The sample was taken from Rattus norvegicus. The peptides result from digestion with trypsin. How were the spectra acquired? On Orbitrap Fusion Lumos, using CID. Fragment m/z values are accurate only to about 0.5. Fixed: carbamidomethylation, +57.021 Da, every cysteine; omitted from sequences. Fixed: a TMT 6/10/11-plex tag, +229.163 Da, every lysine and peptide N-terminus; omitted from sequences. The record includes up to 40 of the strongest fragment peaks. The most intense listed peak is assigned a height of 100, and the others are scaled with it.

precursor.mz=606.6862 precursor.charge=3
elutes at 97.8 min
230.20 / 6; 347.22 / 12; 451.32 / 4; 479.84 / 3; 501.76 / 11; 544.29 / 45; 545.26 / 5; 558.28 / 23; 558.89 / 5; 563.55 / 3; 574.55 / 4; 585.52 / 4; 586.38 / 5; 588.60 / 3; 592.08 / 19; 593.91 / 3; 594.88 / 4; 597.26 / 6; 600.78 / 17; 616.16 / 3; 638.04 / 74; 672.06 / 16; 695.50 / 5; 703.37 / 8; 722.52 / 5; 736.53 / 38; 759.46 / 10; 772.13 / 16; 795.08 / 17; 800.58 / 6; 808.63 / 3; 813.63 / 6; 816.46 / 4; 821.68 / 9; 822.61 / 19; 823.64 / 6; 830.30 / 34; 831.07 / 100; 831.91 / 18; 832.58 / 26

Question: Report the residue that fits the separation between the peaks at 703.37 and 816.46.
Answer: Difference 113.09, in line with leucine or isoleucine (L/I) (residue mass 113.08).

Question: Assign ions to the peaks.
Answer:
- y3 +ATR, 347.22
- y6 +VQE, 703.37
- y7 +I, 816.46
- y9(2+) +KT, 638.04
- y10(2+) +D, 695.50
- y11(2+) +Q, 759.46
- b3 +AQD, 544.29
- b5(2+) +KT, 501.76
- b6(2+) +I, 558.28
- b8(2+) +VQ, 672.06
- b9(2+) +E, 736.53
- b10(2+) +A, 772.13
- b11(2+) +T, 822.61
- y5-18, 586.38
- precursor-18(3+), 600.78
- b3 isotope, 545.26

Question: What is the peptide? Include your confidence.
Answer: AQDKTIVQEATR, probability 0.99